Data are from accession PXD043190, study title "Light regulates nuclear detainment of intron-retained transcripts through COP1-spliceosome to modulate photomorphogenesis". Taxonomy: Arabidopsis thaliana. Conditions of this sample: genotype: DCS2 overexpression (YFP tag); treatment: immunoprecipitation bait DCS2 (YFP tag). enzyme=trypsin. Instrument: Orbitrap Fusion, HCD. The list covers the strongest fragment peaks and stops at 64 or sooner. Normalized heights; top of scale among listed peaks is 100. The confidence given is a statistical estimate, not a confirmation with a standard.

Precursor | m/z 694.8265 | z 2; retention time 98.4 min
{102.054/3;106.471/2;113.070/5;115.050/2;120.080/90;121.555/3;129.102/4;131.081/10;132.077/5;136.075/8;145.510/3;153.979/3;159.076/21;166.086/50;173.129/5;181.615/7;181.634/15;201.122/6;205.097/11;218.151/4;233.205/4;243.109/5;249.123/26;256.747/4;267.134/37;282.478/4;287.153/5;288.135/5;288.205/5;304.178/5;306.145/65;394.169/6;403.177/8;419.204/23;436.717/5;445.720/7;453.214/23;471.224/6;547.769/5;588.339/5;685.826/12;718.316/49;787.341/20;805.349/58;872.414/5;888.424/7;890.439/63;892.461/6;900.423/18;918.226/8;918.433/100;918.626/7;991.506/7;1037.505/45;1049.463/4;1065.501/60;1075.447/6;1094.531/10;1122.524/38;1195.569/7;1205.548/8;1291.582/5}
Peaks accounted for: y1 +F 166.09, y2 +T 267.13, y4 +FG 471.22, b2 +FR 304.18, b3 +D 419.20, b6 +PSD 718.32, b7 +S 805.35, b7 2+ 403.18, b8 +I 918.43, b9 +F 1065.50, b10 +G 1122.52, y2-H2O 249.12, y3-H2O 306.15, y4-H2O 453.21, b2-NH3 287.15, b7-H2O 787.34, b7-H2O 2+ 394.17, b8-H2O 900.42, a8 890.44, a9 1037.51, a10 1094.53, precursor-H2O 2+ 685.83, int(GT-CO) 131.08, int(GT) 159.08, int(SI-CO) 173.13, int(SI) 201.12, int(FG) 205.10, Imm-F 120.08
Proposed peptide: FRDPSDSIFGTF [99%]
Modifications: none | Chemical formula: C64H89N15O20 | Calculated mass: 1387.6408 Da | Precursor error: -1.7 ppm | Matched intensity: 83% | Backbone bonds with an ion: 8 of 11 | Precursor neutral mass: 1387.638 Da | Termini: one end was not made by the enzyme | Stretches of unproven order: F1-R2, P4-D6